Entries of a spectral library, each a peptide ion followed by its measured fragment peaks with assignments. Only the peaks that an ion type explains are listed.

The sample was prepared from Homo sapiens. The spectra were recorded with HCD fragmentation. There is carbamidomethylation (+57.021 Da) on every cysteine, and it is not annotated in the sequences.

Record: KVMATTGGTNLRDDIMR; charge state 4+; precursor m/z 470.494
175.120; 0.12 "y1"
203.121; 0.30 "internal-VM-CO"
231.116; 0.14 "internal-VM"
419.247; 0.16 "y3"
430.249; 0.11 "b4"
459.745; 0.08 "y7^2+"
472.236; 0.07 "b10-H2O^2+"
513.286; 0.13 "b5-H2O"
516.767; 0.13 "y8^2+"
531.296; 0.05 "b5"
534.271; 0.06 "y4"
567.291; 0.14 "y9^2+"
586.796; 0.07 "y10-H2O^2+"
595.802; 0.38 "y10^2+"
624.312; 1.00 "y11^2+"
649.302; 0.05 "y5"
665.831; 0.09 "y12-H2O^2+"
674.835; 0.31 "y12^2+"
Confidence: high

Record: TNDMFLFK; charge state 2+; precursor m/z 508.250
120.081; 0.11 "imm(F)"
129.103; 0.19 "y1-H2O"
130.087; 0.18 "y1-NH3"
147.113; 0.34 "y1"
188.104; 0.05 "a2"
198.087; 0.10 "b2-H2O"
199.072; 0.16 "b2-NH3"
216.098; 0.43 "b2"
230.077; 0.05 "internal-ND"
233.164; 0.05 "internal-FL-CO"
247.075; 0.05 "internal-DM"
261.160; 0.07 "internal-FL"
276.171; 0.10 "y2-H2O"
294.182; 0.66 "y2"
313.114; 0.06 "b3-H2O"
314.098; 0.13 "b3-NH3"
331.125; 0.23 "b3"
392.201; 0.07 "internal-MFL"
394.144; 0.16 "internal-DMF"
407.266; 0.33 "y3"
445.140; 0.09 "b4-NH3"
554.334; 0.60 "y4"
592.208; 0.08 "b5-NH3"
685.374; 0.36 "y5"
705.289; 0.05 "b6-NH3"
800.402; 1.00 "y6"
897.420; 0.16 "y7-NH3"
914.444; 0.23 "y7"
Confidence: high

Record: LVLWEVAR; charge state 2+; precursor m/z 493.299
143.119; 0.02 "internal-VA-CO"
158.093; 0.03 "y1-NH3"
159.093; 0.08 "imm(W)"
171.114; 0.02 "internal-VA"
175.120; 0.19 "y1"
185.166; 1.00 "a2"
213.161; 0.54 "b2"
229.131; 0.03 "y2-NH3"
272.177; 0.12 "internal-LW-CO"
300.173; 0.12 "internal-LW"
316.132; 0.07 "internal-WE"
322.166; 0.02 "y5-NH3^2+"
345.228; 0.24 "y3"
415.200; 0.02 "internal-WEV"
429.215; 0.06 "internal-LWE"
456.257; 0.08 "y4-H2O"
474.270; 0.65 "y4"
643.327; 0.02 "y5-NH3"
660.351; 0.69 "y5"
773.436; 0.98 "y6"
872.502; 0.08 "y7"
Confidence: high

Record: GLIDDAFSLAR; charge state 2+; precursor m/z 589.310
120.081; 0.29 "imm(F)"
143.118; 0.48 "a2"
171.113; 0.25 "b2"
175.119; 0.26 "y1"
183.113; 0.05 "internal-SL-H2O"
199.181; 0.37 "internal-LI-CO"
201.124; 0.15 "internal-SL"
219.113; 0.44 "internal-AF"
227.176; 0.09 "internal-LI"
229.119; 0.19 "internal-ID"
246.157; 0.08 "y2"
284.197; 0.07 "b3"
344.146; 0.08 "internal-IDD"
359.239; 0.05 "y3"
446.273; 0.39 "y4"
593.339; 0.60 "y5"
664.378; 0.40 "y6"
779.405; 0.52 "y7"
876.429; 0.05 "y8-H2O"
894.432; 1.00 "y8"
1007.519; 0.21 "y9"
Confidence: fairly high